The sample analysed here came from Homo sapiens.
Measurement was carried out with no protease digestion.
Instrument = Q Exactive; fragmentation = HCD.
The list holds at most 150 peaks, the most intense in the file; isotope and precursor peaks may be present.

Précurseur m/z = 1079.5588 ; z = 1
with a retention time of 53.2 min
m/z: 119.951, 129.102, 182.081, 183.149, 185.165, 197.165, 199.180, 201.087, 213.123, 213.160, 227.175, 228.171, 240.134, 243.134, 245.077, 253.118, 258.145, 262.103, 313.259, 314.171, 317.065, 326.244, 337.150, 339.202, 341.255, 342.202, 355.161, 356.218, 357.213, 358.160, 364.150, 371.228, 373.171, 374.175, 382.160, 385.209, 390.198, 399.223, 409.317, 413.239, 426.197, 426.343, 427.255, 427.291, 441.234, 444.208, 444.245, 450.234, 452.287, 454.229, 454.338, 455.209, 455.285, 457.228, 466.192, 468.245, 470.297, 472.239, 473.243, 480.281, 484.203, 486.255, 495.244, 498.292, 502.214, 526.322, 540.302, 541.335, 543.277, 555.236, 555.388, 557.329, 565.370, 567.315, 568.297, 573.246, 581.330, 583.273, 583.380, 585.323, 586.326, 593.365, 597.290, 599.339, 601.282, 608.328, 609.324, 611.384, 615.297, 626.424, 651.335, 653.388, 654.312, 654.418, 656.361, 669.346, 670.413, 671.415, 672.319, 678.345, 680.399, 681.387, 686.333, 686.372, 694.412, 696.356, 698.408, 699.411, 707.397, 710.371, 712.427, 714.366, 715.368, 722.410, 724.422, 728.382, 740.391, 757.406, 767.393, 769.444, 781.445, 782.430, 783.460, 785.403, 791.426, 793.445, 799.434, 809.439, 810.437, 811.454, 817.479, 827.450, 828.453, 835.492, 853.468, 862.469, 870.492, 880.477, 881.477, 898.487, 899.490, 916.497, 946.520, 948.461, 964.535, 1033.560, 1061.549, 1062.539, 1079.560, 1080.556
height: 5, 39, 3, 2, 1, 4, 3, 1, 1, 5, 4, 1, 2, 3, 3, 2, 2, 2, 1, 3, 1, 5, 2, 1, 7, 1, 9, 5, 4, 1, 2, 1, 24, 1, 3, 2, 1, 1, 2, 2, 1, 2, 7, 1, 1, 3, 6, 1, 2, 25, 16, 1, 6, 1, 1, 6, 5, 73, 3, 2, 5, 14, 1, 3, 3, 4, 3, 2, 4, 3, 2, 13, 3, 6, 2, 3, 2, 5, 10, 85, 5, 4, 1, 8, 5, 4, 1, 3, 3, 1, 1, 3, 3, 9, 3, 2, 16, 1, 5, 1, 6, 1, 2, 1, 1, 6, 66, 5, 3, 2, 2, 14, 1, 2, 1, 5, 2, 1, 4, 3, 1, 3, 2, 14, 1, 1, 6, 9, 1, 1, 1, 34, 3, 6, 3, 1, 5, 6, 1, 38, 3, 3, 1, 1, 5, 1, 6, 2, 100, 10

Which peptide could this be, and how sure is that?
DEKVLIEAY
Reliability: 99%

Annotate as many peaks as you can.
182.081: y_1; 185.165: int(VL-CO); 199.180: int(LI-CO); 201.087: int(EA); 213.160: int(VL); 227.175: int(LI); 228.171: int(KV); 240.134: int(EK-H2O); 243.134: int(IE); 245.077: b_2; 253.118: y_2; 258.145: int(EK); 314.171: int(IEA); 326.244: int(VLI); 339.202: int(EKV-H2O); 341.255: int(KVL); 356.218: int(LIE); 357.213: int(EKV); 364.150: y_3-H2O; 373.171: b_3; 374.175: b_3+i; 382.160: y_3; 427.255: int(LIEA); 444.245: a_4; 454.229: b_4-H2O; 454.338: int(KVLI); 455.209: b_4-NH3; 455.285: int(VLIE); 470.297: int(EKVL); 472.239: b_4; 473.243: b_4+i; 495.244: y_4; 557.329: a_5; 567.315: b_5-H2O; 568.297: b_5-NH3; 585.323: b_5; 586.326: b_5+i; 608.328: y_5; 670.413: a_6; 671.415: a_6+i; 680.399: b_6-H2O; 681.387: b_6-NH3; 698.408: b_6; 699.411: b_6+i; 707.397: y_6; 809.439: b_7-H2O; 810.437: b_7-H2O+i; 817.479: y_7-H2O; 827.450: b_7; 828.453: b_7+i; 835.492: y_7; 870.492: a_8; 880.477: b_8-H2O; 881.477: b_8-H2O+i; 898.487: b_8; 899.490: b_8+i; 946.520: y_8-H2O; 964.535: y_8; 1061.549: precursor-H2O; 1062.539: precursor-NH3; 1079.560: precursor; 1080.556: precursor+i

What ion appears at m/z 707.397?
Ion y_6 is the peak at m/z 707.397: the last 6 residues (VLIEAY), charge 1+.